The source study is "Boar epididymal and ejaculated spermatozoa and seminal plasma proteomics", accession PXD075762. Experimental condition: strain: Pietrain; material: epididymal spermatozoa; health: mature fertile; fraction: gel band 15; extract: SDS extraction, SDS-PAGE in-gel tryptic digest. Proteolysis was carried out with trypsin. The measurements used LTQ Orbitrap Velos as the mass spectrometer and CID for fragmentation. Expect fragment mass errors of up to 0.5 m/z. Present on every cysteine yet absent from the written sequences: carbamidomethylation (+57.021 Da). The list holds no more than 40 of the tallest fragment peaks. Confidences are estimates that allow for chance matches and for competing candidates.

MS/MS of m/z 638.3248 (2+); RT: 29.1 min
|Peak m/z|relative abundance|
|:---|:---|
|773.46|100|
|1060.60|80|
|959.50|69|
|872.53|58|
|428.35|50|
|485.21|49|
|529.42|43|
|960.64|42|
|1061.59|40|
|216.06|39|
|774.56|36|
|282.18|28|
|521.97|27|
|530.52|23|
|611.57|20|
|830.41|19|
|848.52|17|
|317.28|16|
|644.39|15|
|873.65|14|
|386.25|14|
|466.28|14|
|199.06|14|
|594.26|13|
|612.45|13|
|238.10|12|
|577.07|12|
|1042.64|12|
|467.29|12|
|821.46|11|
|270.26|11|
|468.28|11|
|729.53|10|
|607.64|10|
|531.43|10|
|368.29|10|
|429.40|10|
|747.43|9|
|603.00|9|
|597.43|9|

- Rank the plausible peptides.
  {"SQTSVEDTPALK": "99%"}

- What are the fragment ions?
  {"b2-NH3": 199.06, "b2": 216.06, "b3": 317.28, "b4-H2O": 386.25, "y4": 428.35, "y4 isotope": 429.40, "b5-H2O": 485.21, "y10-H2O^2+": 521.97, "y5": 529.42, "y6": 644.39, "b7": 747.43, "y7": 773.46, "y7 isotope": 774.56, "b8-H2O": 830.41, "b8": 848.52, "y8": 872.53, "y8 isotope": 873.65, "y9": 959.50, "y9 isotope": 960.64, "y10-H2O": 1042.64, "y10": 1060.60, "y10 isotope": 1061.59}